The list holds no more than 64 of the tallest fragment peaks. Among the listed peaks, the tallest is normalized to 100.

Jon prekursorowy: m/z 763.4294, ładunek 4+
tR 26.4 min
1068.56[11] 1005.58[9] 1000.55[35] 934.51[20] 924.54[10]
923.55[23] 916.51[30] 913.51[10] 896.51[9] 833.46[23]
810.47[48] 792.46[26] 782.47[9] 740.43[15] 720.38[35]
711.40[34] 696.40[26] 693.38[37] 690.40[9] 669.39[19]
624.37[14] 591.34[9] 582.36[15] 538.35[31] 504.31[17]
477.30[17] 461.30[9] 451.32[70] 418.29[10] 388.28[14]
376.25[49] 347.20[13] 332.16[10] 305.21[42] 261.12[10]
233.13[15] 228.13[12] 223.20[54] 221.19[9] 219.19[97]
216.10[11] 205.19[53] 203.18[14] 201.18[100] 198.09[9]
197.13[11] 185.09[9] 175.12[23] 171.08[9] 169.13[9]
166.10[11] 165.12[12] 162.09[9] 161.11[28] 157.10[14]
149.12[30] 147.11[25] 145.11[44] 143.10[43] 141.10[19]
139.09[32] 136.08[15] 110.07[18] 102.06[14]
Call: (itraq8)-ATFSVLNTSPVK(itraq8)EGDTVNMK(itraq8) - 99%
Molecular formula: C113[13C]21H224N33[15N]3O41S
Monoisotopic mass: 3049.6886 Da
Bonds covered: 12 of 19
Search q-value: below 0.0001
Neutral mass: 3049.688 Da
Assignments: 102.06 = Imm-E, 305.21 = intact tag, 376.25 = b1, 451.32 = y1, 477.30 = b2, 582.36 = y2, 624.37 = b3, 693.38 = b4-18, 696.40 = y3, 711.40 = b4, 782.47 = a5, 792.46 = b5-18, 810.47 = b5, 896.51 = y5, 913.51 = y11^2, 923.55 = b6, 1068.56 = y7

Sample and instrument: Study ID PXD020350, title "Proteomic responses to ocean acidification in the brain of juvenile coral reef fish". Origin (species): Acanthochromis polyacanthus. The proteins were cleaved with trypsin. Acquisition instrument: Q Exactive HF.